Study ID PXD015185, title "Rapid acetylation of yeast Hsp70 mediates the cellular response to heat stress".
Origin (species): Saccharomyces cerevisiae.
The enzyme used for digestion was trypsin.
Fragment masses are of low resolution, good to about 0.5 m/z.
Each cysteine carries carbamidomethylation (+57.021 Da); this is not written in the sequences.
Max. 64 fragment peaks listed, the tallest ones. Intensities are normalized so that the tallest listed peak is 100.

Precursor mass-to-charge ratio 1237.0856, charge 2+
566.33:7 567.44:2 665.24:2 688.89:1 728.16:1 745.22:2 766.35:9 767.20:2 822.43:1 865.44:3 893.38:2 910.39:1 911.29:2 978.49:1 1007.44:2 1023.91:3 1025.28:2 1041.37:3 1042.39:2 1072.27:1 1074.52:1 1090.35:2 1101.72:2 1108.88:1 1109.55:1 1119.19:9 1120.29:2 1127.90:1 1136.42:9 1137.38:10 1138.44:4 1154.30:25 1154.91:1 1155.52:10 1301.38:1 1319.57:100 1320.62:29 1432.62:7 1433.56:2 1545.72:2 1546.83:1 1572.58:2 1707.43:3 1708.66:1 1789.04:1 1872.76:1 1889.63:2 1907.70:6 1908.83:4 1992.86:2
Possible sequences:
* AFM[+15.9949]DGFNELIPEDLVTVFDER (99%)
Modified residues: oxidation on M3
Formula: C111H165N25O37S
Monoisotopic mass: 2472.1519 Da
Precursor mass error: +1.9 ppm
Matched intensity: 81%
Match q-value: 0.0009
Source protein: E3 ubiquitin-protein ligase RSP5 (RSP5, P39940)
Position in protein: 662-682
Measured neutral mass: 2472.157 Da
Order not fixed by the main ion series: A1-L9, P11-D13, F18-R21
Peak assignments: y4 at 566.33 | y4 M+1 at 567.44 | y5 at 665.24 | y6 at 766.35 | y6 M+1 at 767.20 | y7 at 865.44 | y8 at 978.49 | b9 at 1041.37 | b9 M+1 at 1042.39 | y19-H2O(2+) at 1119.19 | b10-H2O at 1136.42 | b10-NH3 at 1137.38 | b10-NH3 M+1 at 1138.44 | b10 at 1154.30 | y11 at 1319.57 | y11 M+1 at 1320.62 | y12 at 1432.62 | y12 M+1 at 1433.56 | b17-H2O at 1889.63 | b17 at 1907.70 | b17 M+1 at 1908.83